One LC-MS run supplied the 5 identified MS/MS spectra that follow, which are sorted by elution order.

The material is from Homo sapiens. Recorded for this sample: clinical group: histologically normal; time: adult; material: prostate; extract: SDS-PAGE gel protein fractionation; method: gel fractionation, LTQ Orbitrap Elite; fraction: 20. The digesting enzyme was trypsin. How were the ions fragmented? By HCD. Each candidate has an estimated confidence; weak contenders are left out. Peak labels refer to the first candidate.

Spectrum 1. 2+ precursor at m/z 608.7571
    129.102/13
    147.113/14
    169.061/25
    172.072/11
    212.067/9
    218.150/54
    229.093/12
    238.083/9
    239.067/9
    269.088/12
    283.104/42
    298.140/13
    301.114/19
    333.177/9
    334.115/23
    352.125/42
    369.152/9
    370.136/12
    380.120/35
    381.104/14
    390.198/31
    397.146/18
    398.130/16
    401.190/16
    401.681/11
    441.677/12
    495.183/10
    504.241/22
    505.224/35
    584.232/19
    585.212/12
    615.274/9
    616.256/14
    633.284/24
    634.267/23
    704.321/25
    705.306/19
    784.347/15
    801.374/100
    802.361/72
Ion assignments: 802.361 [y8], 218.150 [y2], 283.104 [b3-H2O], 505.224 [y5], 390.198 [y4], 169.061 [b2-H2O], 634.267 [y6], 705.306 [y7], 301.114 [b3], 397.146 [b4-H2O], 398.130 [b4-NH3], 784.347 [y8-H2O], 147.113 [y1], 616.256 [y6-H2O], 129.102 [y1-H2O], 298.140 [int. PAE], 585.212 [int. PAEN[+0.9840]GD], 229.093 [int. NN], 172.072 [int. GN], 401.681 [y8^2], 495.183 [b5-NH3], 333.177 [y3]
Proposed peptide: EGNNPAEN[+0.9840]GDAK
Assignment confidence: 0.85
Alternative assignments: EGNN[+0.9840]PAENGDAK (confidence 0.15)
The peaks do not settle the modification site.

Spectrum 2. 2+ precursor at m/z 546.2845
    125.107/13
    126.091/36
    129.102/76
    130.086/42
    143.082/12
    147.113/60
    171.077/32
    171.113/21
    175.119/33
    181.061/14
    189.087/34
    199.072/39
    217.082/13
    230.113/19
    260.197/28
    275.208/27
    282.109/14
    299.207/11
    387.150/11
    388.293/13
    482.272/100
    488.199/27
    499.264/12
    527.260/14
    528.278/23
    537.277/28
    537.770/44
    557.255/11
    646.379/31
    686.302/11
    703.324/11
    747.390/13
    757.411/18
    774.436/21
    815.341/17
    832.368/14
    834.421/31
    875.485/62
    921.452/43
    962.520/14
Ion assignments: 129.102 [y1-H2O], 875.485 [y7], 147.113 [y1], 537.770 [p-NH3^2], 130.086 [y1-NH3], 199.072 [b2-H2O], 189.087 [a2], 646.379 [y5], 537.277 [p-H2O^2], 275.208 [y2], 488.199 [int. TQEE], 774.436 [y6], 230.113 [int. TQ], 757.411 [y6-NH3], 962.520 [y8], 217.082 [b2], 388.293 [y3], 387.150 [int. QEE]
Proposed peptide: [+42.0106]-SSTQEEIKK
Assignment confidence: 0.99

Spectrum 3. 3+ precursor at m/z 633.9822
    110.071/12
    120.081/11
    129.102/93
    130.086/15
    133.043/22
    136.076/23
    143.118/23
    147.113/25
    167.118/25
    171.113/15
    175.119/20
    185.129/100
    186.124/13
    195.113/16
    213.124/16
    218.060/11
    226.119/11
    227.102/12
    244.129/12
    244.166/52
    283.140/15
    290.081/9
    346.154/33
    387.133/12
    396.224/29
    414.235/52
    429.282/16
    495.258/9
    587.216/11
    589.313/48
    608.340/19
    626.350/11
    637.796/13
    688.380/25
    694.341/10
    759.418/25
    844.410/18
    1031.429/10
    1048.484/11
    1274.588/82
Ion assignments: 185.129 [a2], 129.102 [y1-H2O], 1274.588 [y11], 244.166 [y2], 414.235 [int. GDKL], 589.313 [y5], 346.154 [int. C[+57.0215]GK], 147.113 [y1], 759.418 [y7], 688.380 [y6], 143.118 [int. AV-CO], 133.043 [Imm-C(cam)], 608.340 [b6-H2O], 844.410 [y15^2], 195.113 [b2-H2O], 213.124 [b2], 429.282 [y4], 130.086 [y1-NH3], 171.113 [int. AV], 186.124 [int. GK], 637.796 [y11^2], 227.102 [int. PE], 244.129 [int. DK], 387.133 [int. PEC[+57.0215]], 218.060 [int. C[+57.0215]G], 587.216 [int. PEC[+57.0215]EA], 1048.484 [y9], 626.350 [b6], 694.341 [y12^2], 495.258 [b5-H2O], 290.081 [int. EC[+57.0215]]
Proposed peptide: [+42.0106]-AVGDKLPEC[+57.0215]EAVC[+57.0215]GKPK
Assignment confidence: 0.99

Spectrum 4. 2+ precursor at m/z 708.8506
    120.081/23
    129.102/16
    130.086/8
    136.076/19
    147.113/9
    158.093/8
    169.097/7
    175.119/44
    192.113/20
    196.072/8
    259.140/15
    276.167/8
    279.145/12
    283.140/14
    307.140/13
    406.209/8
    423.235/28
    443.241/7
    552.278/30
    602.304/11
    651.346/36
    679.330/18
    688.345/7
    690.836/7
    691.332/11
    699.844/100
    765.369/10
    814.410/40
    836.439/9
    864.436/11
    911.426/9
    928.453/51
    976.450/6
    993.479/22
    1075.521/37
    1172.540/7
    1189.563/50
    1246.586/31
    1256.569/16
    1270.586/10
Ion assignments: 699.844 [p-H2O^2], 928.453 [y7], 1189.563 [y9], 175.119 [y1], 814.410 [y6], 1075.521 [y8], 651.346 [y5], 1246.586 [y10], 552.278 [y4], 423.235 [y3], 120.081 [Imm-F], 136.076 [Imm-Y], 259.140 [y2-NH3], 911.426 [y7-NH3], 158.093 [y1-NH3], 276.167 [y2], 406.209 [y3-NH3], 1172.540 [y9-NH3], 976.450 [b8-H2O]
Proposed peptide: [+42.0106]-KGNFNYVEFTR
Assignment confidence: 0.99

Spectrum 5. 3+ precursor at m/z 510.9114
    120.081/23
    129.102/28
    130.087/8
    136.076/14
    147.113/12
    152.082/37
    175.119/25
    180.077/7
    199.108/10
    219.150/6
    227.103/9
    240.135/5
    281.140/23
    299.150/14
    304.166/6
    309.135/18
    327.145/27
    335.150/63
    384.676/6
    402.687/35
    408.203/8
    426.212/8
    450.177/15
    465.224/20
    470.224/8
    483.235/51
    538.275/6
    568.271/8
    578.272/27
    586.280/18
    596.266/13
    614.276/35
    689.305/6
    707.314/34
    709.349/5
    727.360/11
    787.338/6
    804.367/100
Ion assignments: 804.367 [y6], 335.150 [y2], 483.235 [b4], 152.082 [a1], 614.276 [b5], 402.687 [y6^2], 707.314 [y5], 578.272 [y4], 327.145 [b2], 175.119 [y1], 120.081 [Imm-F], 465.224 [b4-H2O], 309.135 [b2-H2O], 586.280 [a5], 450.177 [y3], 299.150 [a2], 596.266 [b5-H2O], 727.360 [b6], 199.108 [int. PE-CO], 227.103 [int. PE], 426.212 [b3], 408.203 [b3-H2O], 470.224 [int. PEKD], 180.077 [b1], 689.305 [y5-H2O], 787.338 [y6-NH3], 304.166 [int. FVG], 709.349 [b6-H2O]
Proposed peptide: [+42.0106]-HFVGMLPEKDC[+57.0215]R
Assignment confidence: 0.99